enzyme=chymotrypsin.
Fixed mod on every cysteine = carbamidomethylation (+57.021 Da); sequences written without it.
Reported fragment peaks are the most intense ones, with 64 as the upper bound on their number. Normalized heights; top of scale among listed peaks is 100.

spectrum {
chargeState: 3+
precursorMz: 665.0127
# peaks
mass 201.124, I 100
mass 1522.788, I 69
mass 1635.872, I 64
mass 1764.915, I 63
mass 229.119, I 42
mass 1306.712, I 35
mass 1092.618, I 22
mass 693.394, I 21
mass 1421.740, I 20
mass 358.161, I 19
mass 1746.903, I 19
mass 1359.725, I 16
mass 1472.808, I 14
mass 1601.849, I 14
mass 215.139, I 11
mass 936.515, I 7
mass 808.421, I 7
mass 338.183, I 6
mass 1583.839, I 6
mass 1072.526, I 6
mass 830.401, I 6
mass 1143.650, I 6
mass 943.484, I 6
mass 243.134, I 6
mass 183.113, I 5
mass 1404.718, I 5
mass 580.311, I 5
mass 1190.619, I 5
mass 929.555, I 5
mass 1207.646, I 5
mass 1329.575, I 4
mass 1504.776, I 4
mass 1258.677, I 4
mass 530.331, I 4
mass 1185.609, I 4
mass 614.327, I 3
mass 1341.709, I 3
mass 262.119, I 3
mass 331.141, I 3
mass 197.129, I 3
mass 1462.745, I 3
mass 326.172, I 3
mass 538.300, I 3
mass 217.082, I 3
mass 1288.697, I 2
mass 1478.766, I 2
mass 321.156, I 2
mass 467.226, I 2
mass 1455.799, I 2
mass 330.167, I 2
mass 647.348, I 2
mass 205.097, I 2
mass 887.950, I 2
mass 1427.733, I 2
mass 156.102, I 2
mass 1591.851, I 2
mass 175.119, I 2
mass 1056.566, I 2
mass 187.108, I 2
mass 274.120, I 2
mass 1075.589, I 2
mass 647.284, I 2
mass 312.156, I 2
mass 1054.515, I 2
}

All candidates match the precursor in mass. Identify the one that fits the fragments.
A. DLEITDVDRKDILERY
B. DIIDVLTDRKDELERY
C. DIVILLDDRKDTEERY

A, peptide DLEITDVDRKDILERY. b and y ions matched: 16 for A, 5 for B and 4 for C.

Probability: 99%
Assignments: y2 (338.183) | y3 (467.226) | y4 (580.311) | y5 (693.394) | y6 (808.421) | y7 (936.515) | y8 (1092.618) | y9 (1207.646) | y10 (1306.712) | y11 (1421.740) | y12 (1522.788) | y13 (1635.872) | y14 (1764.915) | b2 (229.119) | b3 (358.161) | b10 (1185.609) | y2-NH3 (321.156) | y8-NH3 (1075.589) | y8-NH3^2 (538.300) | y9-NH3 (1190.619) | y10-H2O (1288.697) | y11-NH3 (1404.718) | y12-H2O (1504.776) | y14-H2O (1746.903) | a2 (201.124) | a3 (330.167) | internal-IT-H2O (197.129) | internal-IT (215.139) | internal-TD (217.082) | internal-LE (243.134)